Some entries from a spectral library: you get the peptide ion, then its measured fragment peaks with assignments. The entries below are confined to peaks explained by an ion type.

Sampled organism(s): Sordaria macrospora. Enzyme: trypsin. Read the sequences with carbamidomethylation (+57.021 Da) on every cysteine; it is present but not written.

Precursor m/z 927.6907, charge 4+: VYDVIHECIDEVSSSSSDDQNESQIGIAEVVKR
<pre>
263.139 Th, 6.4 b2;
303.214 Th, 3.9 y2;
344.145 Th, 3.3 int(DEV);
378.166 Th, 9.4 b3;
402.283 Th, 6.2 y3;
477.235 Th, 2.8 b4;
501.350 Th, 6.6 y4;
630.397 Th, 5.5 y5;
701.430 Th, 21.7 y6;
727.381 Th, 3.8 b6;
814.518 Th, 4.9 y7;
856.427 Th, 6.8 b7;
871.536 Th, 46.6 y8;
984.622 Th, 14.8 y9;
1016.451 Th, 16.8 b8;
1112.680 Th, 2.6 y10;
1129.537 Th, 16.2 b9;
1168.064 Th, 2.7 y22++;
1199.716 Th, 18.7 y11;
1244.563 Th, 32.3 b10;
1328.761 Th, 5.1 y12;
1345.615 Th, 3.7 a11;
1373.599 Th, 81.7 b11;
1442.812 Th, 4.2 y13;
1472.675 Th, 14.5 b12;
1553.828 Th, 8.7 y14-NH3;
1559.697 Th, 8.5 b13;
1570.857 Th, 14.1 y14;
1685.882 Th, 18.7 y15;
1800.910 Th, 16.2 y16;
1870.909 Th, 4.1 y17-NH3;
1887.940 Th, 45.2 y17;
1956.950 Th, 7.4 y18-H2O;
1974.970 Th, 54.7 y18;
2044.986 Th, 8.5 y19-NH3;
2062.001 Th, 56.2 y19;
2131.010 Th, 9.4 y20-H2O;
2149.030 Th, 60.6 y20;
2219.058 Th, 17.7 y21-NH3;
2236.073 Th, 100.0 y21
</pre>
Match probability: 99%

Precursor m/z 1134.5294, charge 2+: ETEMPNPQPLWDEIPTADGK
<pre>
184.108 Th, 3.9 int(PN-CO);
198.123 Th, 2.6 int(PQ-CO);
204.134 Th, 9.4 y2;
212.103 Th, 25.4 int(PN);
213.087 Th, 7.4 b2-H2O;
226.119 Th, 18.6 int(PQ);
231.097 Th, 3.4 b2;
261.091 Th, 4.3 int(EM);
319.160 Th, 8.7 y3;
342.129 Th, 25.7 b3-H2O;
360.140 Th, 29.7 b3;
385.173 Th, 5.2 int(PTAD);
390.198 Th, 3.6 y4;
436.256 Th, 1.8 int(PQPL);
437.211 Th, 12.6 int(PNPQ);
473.169 Th, 4.5 b4-H2O;
491.175 Th, 2.5 b4;
491.247 Th, 3.5 y5;
570.292 Th, 8.0 y6-H2O;
588.299 Th, 100.0 y6;
641.290 Th, 8.8 int(PLWDE);
647.351 Th, 2.4 int(PNPQPL);
701.385 Th, 8.8 y7;
702.268 Th, 3.3 b6;
737.360 Th, 2.3 int(PQPLWD);
754.374 Th, 12.7 int(PLWDEI);
830.416 Th, 7.2 y8;
910.361 Th, 4.2 b8-NH3;
927.396 Th, 3.4 b8;
945.452 Th, 15.6 y9;
1131.531 Th, 15.1 y10;
1341.665 Th, 70.0 y12;
1549.751 Th, 1.9 y14-NH3;
1566.774 Th, 25.7 y14;
1760.834 Th, 1.7 y16-NH3;
1777.866 Th, 11.2 y16;
1778.869 Th, 15.5 y16 M+1
</pre>
Match probability: 99%

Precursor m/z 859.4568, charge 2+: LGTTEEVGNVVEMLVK
<pre>
129.102 Th, 4.4 y1-H2O;
130.086 Th, 5.1 y1-NH3;
147.113 Th, 10.2 y1;
159.077 Th, 2.3 int(GT);
171.112 Th, 5.5 b2;
185.092 Th, 8.3 int(TT-H2O);
203.102 Th, 5.4 int(TT);
213.086 Th, 3.7 int(TE-H2O);
229.119 Th, 3.1 int(EV);
231.098 Th, 7.8 int(TE);
246.181 Th, 9.4 y2;
254.150 Th, 4.7 b3-H2O;
259.091 Th, 3.8 int(EE);
271.139 Th, 2.6 int(VGN);
272.161 Th, 5.3 b3;
328.187 Th, 3.1 int(VVE);
355.197 Th, 8.6 b4-H2O;
359.264 Th, 9.5 y3;
360.139 Th, 9.1 int(TEE);
461.189 Th, 4.0 int(TTEE);
484.240 Th, 5.9 b5-H2O;
490.306 Th, 16.1 y4;
502.253 Th, 3.0 b5;
613.279 Th, 12.6 b6-H2O;
619.349 Th, 15.2 y5;
712.346 Th, 8.2 b7-H2O;
718.416 Th, 19.7 y6;
730.356 Th, 5.1 b7;
817.481 Th, 10.6 y7;
931.529 Th, 13.2 y8;
988.550 Th, 100.0 y9;
1000.497 Th, 4.9 b10;
1087.615 Th, 46.9 y10;
1198.640 Th, 5.3 y11-H2O;
1216.657 Th, 38.5 y11;
1345.698 Th, 24.0 y12;
1446.744 Th, 10.1 y13
</pre>
Match probability: 99%

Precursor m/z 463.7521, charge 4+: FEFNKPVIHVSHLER
<pre>
169.134 Th, 14.7 int(PV-CO);
175.119 Th, 19.2 y1;
197.128 Th, 22.5 int(PV);
209.140 Th, 7.1 int(HV-CO);
223.155 Th, 3.3 int(IH-CO);
225.098 Th, 3.1 int(SH);
234.124 Th, 3.6 int(FN-CO);
237.135 Th, 8.3 int(HV);
243.145 Th, 7.1 int(NK);
249.123 Th, 72.7 a2;
251.150 Th, 8.8 int(IH);
262.119 Th, 6.5 int(FN);
277.118 Th, 26.7 b2;
304.160 Th, 7.4 y2;
310.212 Th, 6.6 int(PVI);
350.218 Th, 5.3 int(VIH);
373.187 Th, 4.6 b6-H2O++;
396.227 Th, 4.0 y10+++;
417.246 Th, 15.5 y3;
447.272 Th, 8.0 int(PVIH);
546.336 Th, 4.6 int(PVIHV);
554.304 Th, 27.7 y4;
623.326 Th, 4.0 y5-H2O;
641.336 Th, 100.0 y5;
740.404 Th, 72.5 y6;
877.465 Th, 90.9 y7;
990.551 Th, 48.8 y8;
1089.609 Th, 8.7 y9;
1168.654 Th, 3.8 y10-H2O;
1314.764 Th, 16.2 y11;
1428.801 Th, 6.1 y12;
1575.866 Th, 17.5 y13;
1686.905 Th, 7.1 y14-H2O
</pre>
Match probability: 99%